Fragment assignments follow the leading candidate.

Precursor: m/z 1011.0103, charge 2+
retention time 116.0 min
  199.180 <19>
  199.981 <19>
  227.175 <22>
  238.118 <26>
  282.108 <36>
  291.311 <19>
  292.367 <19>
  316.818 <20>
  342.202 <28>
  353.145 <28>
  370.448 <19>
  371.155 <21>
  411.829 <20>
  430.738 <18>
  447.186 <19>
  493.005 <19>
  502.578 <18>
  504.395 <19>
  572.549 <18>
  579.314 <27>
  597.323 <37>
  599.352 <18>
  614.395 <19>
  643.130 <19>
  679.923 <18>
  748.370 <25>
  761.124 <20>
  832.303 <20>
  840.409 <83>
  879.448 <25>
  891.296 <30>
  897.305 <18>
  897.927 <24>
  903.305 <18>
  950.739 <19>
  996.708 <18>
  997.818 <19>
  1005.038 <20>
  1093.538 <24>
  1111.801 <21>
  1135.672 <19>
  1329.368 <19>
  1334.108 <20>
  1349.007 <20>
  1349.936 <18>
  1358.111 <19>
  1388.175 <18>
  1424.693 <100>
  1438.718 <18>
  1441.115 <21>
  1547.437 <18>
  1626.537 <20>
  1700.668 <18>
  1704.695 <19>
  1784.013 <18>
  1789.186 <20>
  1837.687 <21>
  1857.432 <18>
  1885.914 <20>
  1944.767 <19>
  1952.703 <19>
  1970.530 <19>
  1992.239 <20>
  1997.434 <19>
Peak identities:
y7: 879.45
y9 +DV: 1093.54
y12 +PAY: 1424.69
y13²⁺ +A: 748.37
y15²⁺ +PS: 840.41
y16²⁺ +D: 897.93
b2 +LI: 227.18
b3 +D: 342.20
b6 +PSA: 597.32
b6-H2O: 579.31
a2: 199.18
internal DPSA: 371.16
internal PAYD: 447.19
ID: LIDPSAPAYDVLLDDFEK 0.90
Matched intensity: 31%; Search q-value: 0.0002; From protein: Carboxypeptidase (CHLRE_17g734900v5, A0A2K3CRC1); Organism: Chlamydomonas reinhardtii; Measured neutral mass: 2020.006 Da

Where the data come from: Sample source (organism): Chlamydomonas reinhardtii. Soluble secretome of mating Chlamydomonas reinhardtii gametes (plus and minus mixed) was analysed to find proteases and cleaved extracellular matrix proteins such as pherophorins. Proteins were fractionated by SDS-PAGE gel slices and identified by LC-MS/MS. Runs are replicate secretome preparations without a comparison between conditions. Experimental condition: material: soluble secretome of mating gametes; extract: SDS-PAGE gel slice, tryptic digest. Enzymatic digestion was performed using trypsin. The mass spectrometer was Orbitrap Fusion.